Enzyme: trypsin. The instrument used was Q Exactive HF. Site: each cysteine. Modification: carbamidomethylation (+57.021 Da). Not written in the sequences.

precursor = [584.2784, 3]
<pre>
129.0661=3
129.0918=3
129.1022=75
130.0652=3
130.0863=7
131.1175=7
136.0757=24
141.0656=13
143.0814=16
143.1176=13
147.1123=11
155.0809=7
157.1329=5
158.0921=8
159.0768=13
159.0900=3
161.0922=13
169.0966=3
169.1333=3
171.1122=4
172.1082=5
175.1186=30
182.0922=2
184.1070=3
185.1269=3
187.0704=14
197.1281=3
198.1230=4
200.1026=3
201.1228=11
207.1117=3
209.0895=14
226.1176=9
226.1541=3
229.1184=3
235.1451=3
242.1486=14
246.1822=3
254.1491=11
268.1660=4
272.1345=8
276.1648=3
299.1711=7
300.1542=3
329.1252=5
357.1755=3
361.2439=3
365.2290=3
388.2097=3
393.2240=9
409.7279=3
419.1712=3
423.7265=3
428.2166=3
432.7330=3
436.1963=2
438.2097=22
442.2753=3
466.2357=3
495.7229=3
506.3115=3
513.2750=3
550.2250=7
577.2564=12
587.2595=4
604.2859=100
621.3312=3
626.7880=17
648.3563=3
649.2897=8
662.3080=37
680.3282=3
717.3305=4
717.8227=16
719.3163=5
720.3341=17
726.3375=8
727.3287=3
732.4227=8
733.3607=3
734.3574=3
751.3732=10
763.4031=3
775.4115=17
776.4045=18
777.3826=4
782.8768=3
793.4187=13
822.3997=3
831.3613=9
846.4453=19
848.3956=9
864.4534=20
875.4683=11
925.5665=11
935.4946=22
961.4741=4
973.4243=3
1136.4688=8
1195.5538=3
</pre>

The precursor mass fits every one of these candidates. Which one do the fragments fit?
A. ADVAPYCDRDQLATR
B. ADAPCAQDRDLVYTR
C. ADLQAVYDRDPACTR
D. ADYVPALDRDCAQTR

Best fit: C
Match counts for b and y ions: 7 for A, 4 for B, 15 for C and 4 for D.

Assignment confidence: 0.99
Fragment ions: 136.0757: Y immonium | 158.0921: y1-NH3 | 159.0768: a2 | 175.1186: y1 | 187.0704: b2 | 276.1648: y2 | 299.1711: int QAV | 300.1542: b3 | 329.1252: int PAC | 357.1755: int DLQ | 419.1712: y3-NH3 | 428.2166: b4 | 436.1963: y3 | 438.2097: y7²⁺ | 495.7229: y8²⁺ | 550.2250: int YDRD | 577.2564: y9²⁺ | 587.2595: y5-NH3 | 604.2859: y5 | 626.7880: y10²⁺ | 662.3080: y11²⁺ | 717.3305: y12-H2O²⁺ | 717.8227: y12-NH3²⁺ | 719.3163: y6 | 726.3375: y12²⁺ | 782.8768: y13²⁺ | 973.4243: y8-NH3 | 1136.4688: y9-NH3